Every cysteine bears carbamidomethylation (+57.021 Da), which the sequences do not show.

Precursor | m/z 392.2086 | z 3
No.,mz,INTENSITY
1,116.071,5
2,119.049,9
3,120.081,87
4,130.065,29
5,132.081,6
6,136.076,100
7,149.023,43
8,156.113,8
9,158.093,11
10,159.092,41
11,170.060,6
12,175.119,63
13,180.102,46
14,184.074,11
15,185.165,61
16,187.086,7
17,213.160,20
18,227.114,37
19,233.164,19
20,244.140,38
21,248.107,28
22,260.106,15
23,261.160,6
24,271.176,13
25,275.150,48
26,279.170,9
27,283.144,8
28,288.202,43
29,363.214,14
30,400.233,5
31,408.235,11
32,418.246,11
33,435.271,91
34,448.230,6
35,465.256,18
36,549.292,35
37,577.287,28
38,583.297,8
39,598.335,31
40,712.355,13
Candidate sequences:
1. SRFWYFLR (99%)
Elemental formula: C59H79N15O11; Monoisotopic mass: 1173.6083 Da; Precursor error: -3.7 ppm; Observed mass: 1173.604 Da; Residues whose order the peaks leave open: S1-R2, F3-W4
Assignments:
120.081 → imm(F)
136.076 → imm(Y)
158.093 → y1-NH3
159.092 → imm(W)
175.119 → y1
227.114 → b2-NH3
233.164 → FL-CO internal
244.140 → b2
261.160 → FL internal
271.176 → y2-NH3
288.202 → y2
363.214 → a3
418.246 → y3-NH3
435.271 → y3
549.292 → a4
577.287 → b4
598.335 → y4

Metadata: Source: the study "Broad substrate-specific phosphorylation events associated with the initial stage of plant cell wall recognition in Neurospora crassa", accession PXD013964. Sample: Neurospora crassa. Experimental condition: strain: FGSC 2489; genotype: wild type; medium: Vogel's salts, pre-grown on 2% sucrose; treatment: glucomannodextrins; dose: 2 mM; time: 2 minute. Protein digestion was performed with trypsin. The instrument in this experiment was Q Exactive.